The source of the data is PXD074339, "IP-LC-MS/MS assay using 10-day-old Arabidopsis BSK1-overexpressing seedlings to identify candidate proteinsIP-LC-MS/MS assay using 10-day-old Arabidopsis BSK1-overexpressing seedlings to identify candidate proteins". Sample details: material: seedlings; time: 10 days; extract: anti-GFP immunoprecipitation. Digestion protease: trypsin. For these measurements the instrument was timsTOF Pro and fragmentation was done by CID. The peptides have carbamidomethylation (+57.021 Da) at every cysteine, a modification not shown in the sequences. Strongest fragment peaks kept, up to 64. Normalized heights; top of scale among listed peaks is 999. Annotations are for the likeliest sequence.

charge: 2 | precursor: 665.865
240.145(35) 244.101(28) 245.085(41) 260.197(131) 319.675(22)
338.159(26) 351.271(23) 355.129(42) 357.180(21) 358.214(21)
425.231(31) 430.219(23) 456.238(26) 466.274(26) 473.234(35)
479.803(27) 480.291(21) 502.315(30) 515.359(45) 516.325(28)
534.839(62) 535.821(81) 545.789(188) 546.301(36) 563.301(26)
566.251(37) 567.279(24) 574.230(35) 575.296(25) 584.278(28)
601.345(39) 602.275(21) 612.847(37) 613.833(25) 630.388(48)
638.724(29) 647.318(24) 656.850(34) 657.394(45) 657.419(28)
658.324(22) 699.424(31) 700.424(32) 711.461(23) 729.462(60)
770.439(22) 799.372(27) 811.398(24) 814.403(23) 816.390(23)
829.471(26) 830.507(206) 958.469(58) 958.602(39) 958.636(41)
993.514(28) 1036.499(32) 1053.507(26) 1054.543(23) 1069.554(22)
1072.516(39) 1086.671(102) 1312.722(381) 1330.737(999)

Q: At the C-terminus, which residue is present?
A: K, lysine.

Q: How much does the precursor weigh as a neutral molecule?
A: 1329.715 Da, which is the difference m/z − 1.00728 multiplied by 2.

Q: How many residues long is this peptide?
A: Peptide length = 12 residues.

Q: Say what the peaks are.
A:
y2	260.197
y5	515.359
y6	630.388
y7	729.462
y8	830.507
y9	958.602
y9(2+)	479.803
y10	1086.671
y11(2+)	601.345
b5	602.275
b7	816.390
b9	958.469
y10-18(2+)	534.839
b3-18	355.129
b5-18	584.278
b10-18	1053.507
parent-18(2+)	656.850
parent	1330.737
internal VDAA	357.180
internal QKT	358.214

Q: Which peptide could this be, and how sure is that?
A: EDQKTVDAALIK
Match confidence: 99%
Close rivals: n/a

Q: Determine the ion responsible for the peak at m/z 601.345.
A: Ion: y11(2+). m/z: 601.345. Corresponds to the last 11 residues (DQKTVDAALIK), charge 2+.

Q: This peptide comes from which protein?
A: Large ribosomal subunit protein eL6z (RPL6A, Q9FZ76), residues 193 to 204; it is shared, with other genes numbering 4.

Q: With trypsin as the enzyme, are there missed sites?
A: Uncut after K4; total 1.

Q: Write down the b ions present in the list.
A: b5, b7 and b9.